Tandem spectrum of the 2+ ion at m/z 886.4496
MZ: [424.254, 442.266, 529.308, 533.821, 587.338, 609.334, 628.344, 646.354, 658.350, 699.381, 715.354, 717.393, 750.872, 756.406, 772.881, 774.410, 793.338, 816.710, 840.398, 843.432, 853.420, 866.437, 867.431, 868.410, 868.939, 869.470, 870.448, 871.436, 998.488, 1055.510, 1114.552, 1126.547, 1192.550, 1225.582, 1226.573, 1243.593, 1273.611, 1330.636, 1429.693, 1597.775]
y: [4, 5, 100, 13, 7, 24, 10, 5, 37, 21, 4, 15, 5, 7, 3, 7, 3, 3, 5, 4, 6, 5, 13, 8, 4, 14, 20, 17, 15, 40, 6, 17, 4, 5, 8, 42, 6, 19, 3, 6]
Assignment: GTIAVGFAGNPEEPSAVR [confident, 99%]
Modifications: none
Molecular formula: C77H122N22O26
Monoisotopic mass: 1770.8901 Da
Precursor mass error: -3.1 ppm
Intensity explained: 79%
Labelled peaks:
b5-H2O 424.25
b5 442.27
y5 529.31
b7-H2O 628.34
b7 646.35
y6 658.35
b8-H2O 699.38
y14++ 715.35
b8 717.39
y15++ 750.87
b9-H2O 756.41
b9 774.41
y8-H2O 866.44
b10-H2O 870.45
b10-NH3 871.44
y9 998.49
y10 1055.51
b12 1114.55
y11 1126.55
b13-H2O 1225.58
b13-NH3 1226.57
b13 1243.59
y12 1273.61
y13 1330.64
y14 1429.69
b17 1597.78

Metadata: The digest was prepared with trypsin. Instrument used: LTQ Orbitrap Velos. Fragmentation used: CID.